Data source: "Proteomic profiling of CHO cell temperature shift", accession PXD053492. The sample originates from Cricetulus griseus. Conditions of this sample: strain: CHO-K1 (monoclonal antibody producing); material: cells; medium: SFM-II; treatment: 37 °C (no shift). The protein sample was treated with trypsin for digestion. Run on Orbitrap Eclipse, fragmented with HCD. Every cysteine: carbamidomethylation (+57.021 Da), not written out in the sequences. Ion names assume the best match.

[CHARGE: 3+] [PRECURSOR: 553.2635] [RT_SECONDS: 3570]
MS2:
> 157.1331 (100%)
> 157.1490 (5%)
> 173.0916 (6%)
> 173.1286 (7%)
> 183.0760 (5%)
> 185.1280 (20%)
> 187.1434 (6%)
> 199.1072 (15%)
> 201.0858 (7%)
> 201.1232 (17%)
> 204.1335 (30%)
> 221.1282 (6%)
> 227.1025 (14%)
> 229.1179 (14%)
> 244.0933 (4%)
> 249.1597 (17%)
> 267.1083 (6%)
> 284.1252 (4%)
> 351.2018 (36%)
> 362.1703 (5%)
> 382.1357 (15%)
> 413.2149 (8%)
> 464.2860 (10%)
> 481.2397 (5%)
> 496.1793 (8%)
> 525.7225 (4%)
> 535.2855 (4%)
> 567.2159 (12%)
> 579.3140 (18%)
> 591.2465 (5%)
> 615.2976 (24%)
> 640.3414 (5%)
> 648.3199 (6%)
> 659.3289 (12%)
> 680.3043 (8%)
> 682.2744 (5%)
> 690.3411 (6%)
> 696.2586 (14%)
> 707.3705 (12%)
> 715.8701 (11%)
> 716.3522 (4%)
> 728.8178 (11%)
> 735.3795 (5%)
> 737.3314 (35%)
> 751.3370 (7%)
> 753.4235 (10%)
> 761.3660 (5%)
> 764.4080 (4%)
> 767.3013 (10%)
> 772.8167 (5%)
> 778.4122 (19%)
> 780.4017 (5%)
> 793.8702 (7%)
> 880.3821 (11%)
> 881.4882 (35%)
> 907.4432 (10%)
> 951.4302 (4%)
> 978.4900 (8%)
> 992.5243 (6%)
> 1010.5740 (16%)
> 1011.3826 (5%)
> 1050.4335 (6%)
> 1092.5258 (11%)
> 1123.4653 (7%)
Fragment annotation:
y_2+ 204.1335
y_3+ 351.2018
y_4+ 464.2860
y_5+ 579.3140
y_6+ 707.3705
y_7+ 778.4122
y_8+ 907.4432
y_9+ 978.4900
y_10+ 1092.5258
y_11++ 615.2976
y_13++ 737.3314
y_14++ 793.8702
b_2+ 185.1280
b_6+ 680.3043
b_7+ 751.3370
b_8+ 880.3821
b_9+ 951.4302
y_6-NH3+ 690.3411
y_9-NH3++ 481.2397
y_13-NH3++ 728.8178
a_2+ 157.1331
internal-AE-CO 173.0916
internal-AE-H2O 183.0760
internal-AE 201.0858
internal-ID-CO 201.1232
internal-ID 229.1179
internal-QD 244.0933
internal-EH 267.1083
internal-DEH 382.1357
internal-DEHN 496.1793
Peptide candidates:
1. AIDEHNAEAQDIFGK: 99%
Modified residues: none | Chemical formula: C71H108N20O26 | Monoisotopic mass: 1656.7744 Da | Precursor error: -3.4 ppm | Intensity explained: 62% | Taxon: Cricetulus griseus